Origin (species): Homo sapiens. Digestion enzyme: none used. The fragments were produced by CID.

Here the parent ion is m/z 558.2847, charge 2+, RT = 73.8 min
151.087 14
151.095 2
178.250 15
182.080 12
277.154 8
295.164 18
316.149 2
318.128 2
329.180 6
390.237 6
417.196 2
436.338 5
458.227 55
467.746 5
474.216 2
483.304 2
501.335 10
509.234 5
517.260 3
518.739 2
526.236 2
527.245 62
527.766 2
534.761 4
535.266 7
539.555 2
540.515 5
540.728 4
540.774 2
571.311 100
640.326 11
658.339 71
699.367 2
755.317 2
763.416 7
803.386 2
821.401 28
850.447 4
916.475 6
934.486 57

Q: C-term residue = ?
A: It is tyrosine (Y).

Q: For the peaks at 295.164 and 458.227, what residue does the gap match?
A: The distance between the peaks is 163.063, which fits the residue mass of tyrosine (Y), 163.063.

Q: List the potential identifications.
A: VTDTGALYLY (very high)

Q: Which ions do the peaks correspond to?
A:
mz,ion
182.08,y1
277.15,y2-H2O
295.16,y2
316.15,b3
318.13,internal TDT
390.24,internal LYL
417.20,b4
458.23,y3
474.22,b5
527.25,b6-H2O
571.31,y4
640.33,b7-H2O
658.34,b7
699.37,y6
803.39,b8-H2O
821.40,b8
916.48,b9-H2O
934.49,b9

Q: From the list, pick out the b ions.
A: b3, b4, b5, b7, b8 and b9.

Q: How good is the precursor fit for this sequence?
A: Computed m/z 558.2846, giving +0.2 ppm error.

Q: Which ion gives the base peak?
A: m/z 571.311 is due to y4, that is, the last 4 residues (LYLY), charge 1+.

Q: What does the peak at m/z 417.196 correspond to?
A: For m/z 417.196, the assignment is b4: the first 4 residues (VTDT), charge 1+.